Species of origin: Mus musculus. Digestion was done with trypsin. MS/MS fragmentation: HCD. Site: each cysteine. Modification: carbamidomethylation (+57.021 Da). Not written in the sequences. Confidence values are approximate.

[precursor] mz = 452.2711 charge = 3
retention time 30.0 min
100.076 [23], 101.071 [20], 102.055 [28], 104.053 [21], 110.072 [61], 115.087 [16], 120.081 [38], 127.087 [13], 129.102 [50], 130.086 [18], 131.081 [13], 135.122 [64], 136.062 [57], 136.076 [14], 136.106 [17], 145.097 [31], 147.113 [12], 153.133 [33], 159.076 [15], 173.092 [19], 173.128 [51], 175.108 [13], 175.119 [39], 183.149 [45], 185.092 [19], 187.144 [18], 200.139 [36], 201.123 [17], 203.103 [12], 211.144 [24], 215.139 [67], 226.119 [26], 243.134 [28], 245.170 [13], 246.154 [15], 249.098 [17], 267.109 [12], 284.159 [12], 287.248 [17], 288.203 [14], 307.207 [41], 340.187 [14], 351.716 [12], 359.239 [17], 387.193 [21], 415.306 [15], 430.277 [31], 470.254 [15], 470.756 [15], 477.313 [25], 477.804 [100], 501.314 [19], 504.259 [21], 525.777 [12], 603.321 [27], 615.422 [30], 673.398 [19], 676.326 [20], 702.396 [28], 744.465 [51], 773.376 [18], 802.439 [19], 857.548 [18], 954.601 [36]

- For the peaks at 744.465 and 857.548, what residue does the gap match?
  The spacing comes out at 113.083. That corresponds to leucine or isoleucine (L/I), residue mass 113.084.

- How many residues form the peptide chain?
  Its length is 12 residues.

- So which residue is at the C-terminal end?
  Lysine, symbol K.

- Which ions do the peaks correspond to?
  101.071  Imm-Q
102.055  Imm-E
135.122  y1-H2O
136.106  y1-NH3
153.133  y1
215.139  a2
243.134  b2
287.248  y2
340.187  int PLE
415.306  y3
477.804  y8++
615.422  y5
744.465  y6
857.548  y7
954.601  y8

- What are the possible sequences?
  * IEGTPLETVQK[Label:13C(6)]K[Label:13C(6)] (confident)

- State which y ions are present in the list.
  y1, y2, y3, y5, y6, y7 and y8.